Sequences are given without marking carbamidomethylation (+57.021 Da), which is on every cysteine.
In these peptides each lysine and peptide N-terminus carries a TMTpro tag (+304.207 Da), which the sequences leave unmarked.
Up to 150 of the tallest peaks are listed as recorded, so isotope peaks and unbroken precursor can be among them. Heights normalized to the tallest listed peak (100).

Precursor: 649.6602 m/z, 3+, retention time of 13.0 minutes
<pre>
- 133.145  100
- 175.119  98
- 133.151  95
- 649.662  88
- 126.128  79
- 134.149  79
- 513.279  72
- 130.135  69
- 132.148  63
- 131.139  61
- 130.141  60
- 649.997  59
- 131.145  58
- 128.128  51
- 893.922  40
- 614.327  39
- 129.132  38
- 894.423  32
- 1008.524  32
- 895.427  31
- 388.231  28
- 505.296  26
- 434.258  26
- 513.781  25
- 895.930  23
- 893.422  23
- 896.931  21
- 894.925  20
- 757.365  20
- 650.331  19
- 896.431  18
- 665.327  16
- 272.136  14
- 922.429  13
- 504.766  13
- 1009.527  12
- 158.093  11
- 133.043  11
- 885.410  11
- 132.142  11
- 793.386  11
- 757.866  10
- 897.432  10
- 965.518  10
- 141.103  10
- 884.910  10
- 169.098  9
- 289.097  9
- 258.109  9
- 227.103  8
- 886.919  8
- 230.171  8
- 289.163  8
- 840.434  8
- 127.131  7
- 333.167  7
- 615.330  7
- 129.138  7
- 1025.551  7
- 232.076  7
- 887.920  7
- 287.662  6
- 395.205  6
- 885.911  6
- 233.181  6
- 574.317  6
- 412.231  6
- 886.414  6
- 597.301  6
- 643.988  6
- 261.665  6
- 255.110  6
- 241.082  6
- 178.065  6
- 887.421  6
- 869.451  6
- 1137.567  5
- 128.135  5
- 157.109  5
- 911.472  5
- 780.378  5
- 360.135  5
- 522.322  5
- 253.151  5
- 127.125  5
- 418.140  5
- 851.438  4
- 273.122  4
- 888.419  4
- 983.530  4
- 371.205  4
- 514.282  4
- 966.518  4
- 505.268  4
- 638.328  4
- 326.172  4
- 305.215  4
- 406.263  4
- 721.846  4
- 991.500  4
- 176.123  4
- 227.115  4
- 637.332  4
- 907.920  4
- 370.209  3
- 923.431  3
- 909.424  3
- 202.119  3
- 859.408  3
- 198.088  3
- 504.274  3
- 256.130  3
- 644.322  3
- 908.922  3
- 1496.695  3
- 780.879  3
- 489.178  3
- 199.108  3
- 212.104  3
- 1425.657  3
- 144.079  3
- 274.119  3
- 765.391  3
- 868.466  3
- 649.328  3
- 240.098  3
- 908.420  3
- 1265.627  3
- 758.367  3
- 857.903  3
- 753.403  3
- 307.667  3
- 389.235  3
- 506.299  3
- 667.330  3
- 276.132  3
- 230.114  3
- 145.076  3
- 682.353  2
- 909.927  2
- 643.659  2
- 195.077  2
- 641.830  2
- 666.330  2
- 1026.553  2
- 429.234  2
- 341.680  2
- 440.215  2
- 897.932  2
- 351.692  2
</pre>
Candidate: EACQEPASRPEVNR (confidence 99%)
Modified residues: only the fixed ones; Matched intensity: 79%; From protein: Proline-rich transmembrane protein 2 (Prrt2, D3ZFB6); Protein positions: 103-116; Species: Rattus norvegicus; Observed mass: 1945.959 Da; Residues whose order the peaks leave open: P6-A7, S8-R9, P10-E11
Ion assignments:
175.119  y1
289.163  y2
388.231  y3
614.327  y5
307.667  y5^2
429.234  y7^2
1025.551  y9
513.279  y9^2
641.830  y11^2
721.846  y12^2
757.365  y13^2
434.258  b1
505.296  b2
665.327  b3
793.386  b4
922.429  b5
667.330  b9^2
780.378  b11^2
157.109  y1-18
158.093  y1-17
272.136  y2-17
371.205  y3-17
597.301  y5-17
753.403  y6-17
840.434  y7-17
911.472  y8-17
1008.524  y9-17
504.274  y9-18^2
504.766  y9-17^2
1137.567  y10-17
1265.627  y11-17
1425.657  y12-17
1496.695  y13-17
406.263  a1
637.332  a3
765.391  a4
643.659  precursor-18^3
643.988  precursor-17^3
649.662  precursor^3
141.103  int. PA-28
169.098  int. PA
199.108  int. EP-28
227.103  int. EP
230.114  int. QE-28
232.076  int. AC
240.098  int. QE-18
256.130  int. PAS
258.109  int. QE
289.097  int. CQ
326.172  int. PEV
360.135  int. ACQ
412.231  int. PASR
418.140  int. CQE
440.215  int. PEVN
489.178  int. ACQE
638.328  int. PASRPE
133.043  imm C(cam)
305.215  whole tag
126.128  reporter ion
127.125  reporter ion
127.131  reporter ion
128.128  reporter ion
128.135  reporter ion
129.132  reporter ion
129.138  reporter ion
130.135  reporter ion
130.141  reporter ion
131.139  reporter ion
131.145  reporter ion
132.142  reporter ion
132.148  reporter ion
133.145  reporter ion
133.151  reporter ion
134.149  reporter ion
176.123  y1 isotope
389.235  y3 isotope
505.268  y9-17^2 isotope
506.299  b2 isotope
513.781  y9^2 isotope
514.282  y9^2 2nd isotope
615.330  y5 isotope
644.322  precursor-17^3 isotope
649.997  precursor^3 isotope
650.331  precursor^3 2nd isotope
666.330  b3 isotope
757.866  y13^2 isotope
758.367  y13^2 2nd isotope
780.879  b11^2 isotope
923.431  b5 isotope
1009.527  y9-17 isotope
1026.553  y9 isotope

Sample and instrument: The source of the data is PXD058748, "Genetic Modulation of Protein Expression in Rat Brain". Sample: Rattus norvegicus. The sample: material: whole brain. The digest was prepared with trypsin. Instrument = Orbitrap Fusion; fragmentation = HCD.